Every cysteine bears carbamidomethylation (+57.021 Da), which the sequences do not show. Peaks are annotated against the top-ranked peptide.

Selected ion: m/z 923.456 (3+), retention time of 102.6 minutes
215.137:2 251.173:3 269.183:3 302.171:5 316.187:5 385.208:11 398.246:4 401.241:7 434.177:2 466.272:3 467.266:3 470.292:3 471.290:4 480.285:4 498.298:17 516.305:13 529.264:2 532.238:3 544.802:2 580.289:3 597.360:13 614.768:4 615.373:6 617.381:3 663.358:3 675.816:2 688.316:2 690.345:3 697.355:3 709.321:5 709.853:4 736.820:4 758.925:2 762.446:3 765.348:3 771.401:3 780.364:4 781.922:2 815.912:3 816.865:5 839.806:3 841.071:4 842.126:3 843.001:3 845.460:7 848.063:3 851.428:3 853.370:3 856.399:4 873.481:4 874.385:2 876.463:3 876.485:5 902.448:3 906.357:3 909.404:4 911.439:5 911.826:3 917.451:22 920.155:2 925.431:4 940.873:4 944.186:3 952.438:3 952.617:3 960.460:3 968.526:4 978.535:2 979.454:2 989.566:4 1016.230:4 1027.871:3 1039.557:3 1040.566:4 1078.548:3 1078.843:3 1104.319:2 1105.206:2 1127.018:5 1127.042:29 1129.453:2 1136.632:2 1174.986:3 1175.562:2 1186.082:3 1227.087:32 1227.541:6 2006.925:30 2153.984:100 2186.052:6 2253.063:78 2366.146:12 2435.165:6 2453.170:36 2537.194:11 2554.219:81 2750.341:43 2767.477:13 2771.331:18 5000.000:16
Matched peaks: y6 (709.32) | y7 +F (856.40) | y11(2+) (688.32) | y13(2+) +EQ (816.87) | y16 +NIF (2006.93) | y17 +F (2153.98) | y18 +V (2253.06) | y18(2+) (1127.02) | y19 +L (2366.15) | y20 +S (2453.17) | y20(2+) (1227.09) | y21 +T (2554.22) | b2 +TL (215.14) | b3 +T (316.19) | b5 +SL (516.31) | b6 +V (615.37) | b7 +F (762.45) | b8 +N (876.49) | b9 +I (989.57) | b10 +F (1136.63) | y20-H2O (2435.17) | y21-NH3 (2537.19) | b4-H2O (385.21) | b5-H2O (498.30) | b6-H2O (597.36) | precursor-H2O(3+) (917.45) | LTS internal (302.17) | TSLV internal (401.24)
Sequence: TLTSLVFNIFEQFKDEFETMSNK
Estimated probability: 0.99
Alternative assignments: none
Chemical formula: C126H190N28O40S | Calculated monoisotopic mass: 2767.3415 Da | Backbone bonds with an ion: 12 of 22 | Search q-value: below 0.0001 | Measured neutral mass: 2767.346 Da

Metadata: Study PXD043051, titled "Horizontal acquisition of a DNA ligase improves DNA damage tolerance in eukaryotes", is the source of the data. The analysed material came from Adineta vaga. Experimental condition: material: whole animal soluble protein extract. The peptides come from proteins digested with trypsin. Instrument | timsTOF Pro.